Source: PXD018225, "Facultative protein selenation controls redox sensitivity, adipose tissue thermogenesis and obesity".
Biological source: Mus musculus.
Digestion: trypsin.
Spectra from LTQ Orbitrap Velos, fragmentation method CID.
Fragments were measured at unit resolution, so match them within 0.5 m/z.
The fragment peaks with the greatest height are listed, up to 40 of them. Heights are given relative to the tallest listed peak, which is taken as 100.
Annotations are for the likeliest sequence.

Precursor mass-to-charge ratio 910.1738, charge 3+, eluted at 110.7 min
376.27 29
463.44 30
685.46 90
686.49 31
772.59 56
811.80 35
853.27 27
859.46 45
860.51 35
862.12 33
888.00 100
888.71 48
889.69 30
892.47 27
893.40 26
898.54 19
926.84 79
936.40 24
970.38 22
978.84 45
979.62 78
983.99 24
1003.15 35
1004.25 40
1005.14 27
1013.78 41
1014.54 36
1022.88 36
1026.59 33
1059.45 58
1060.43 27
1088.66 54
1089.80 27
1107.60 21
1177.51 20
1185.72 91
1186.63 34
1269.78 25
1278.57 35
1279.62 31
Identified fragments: y1 +K[+229.1629] = 376.27, y4 +PIV = 685.46, y5 +S = 772.59, y6 +S = 859.46, y8 +TF = 1107.60, y15++ = 892.47, b11 = 1278.57, b14++ +PVF = 811.80, b15++ +T = 862.12, b17++ +FS = 978.84, b18++ +S = 1022.88, b21++ +PIV = 1177.51, b17-H2O++ or b17-NH3++ = 970.38, y4 isotope = 686.49, b11 isotope = 1279.62
Peptide: [+229.1629]-VQMTSLGSTGSPVFTFSSPIVK[+229.1629] (probable, 90%)
PTMs: a TMT 6/10/11-plex tag on the N-terminus and a TMT 6/10/11-plex tag on K22; Explained intensity: 35%; Source protein: Nuclear pore complex protein Nup153 (Nup153, E9Q3G8); Species: Mus musculus; Residues whose order the peaks leave open: V1-G7, S8-S11, P12-F14, P19-V21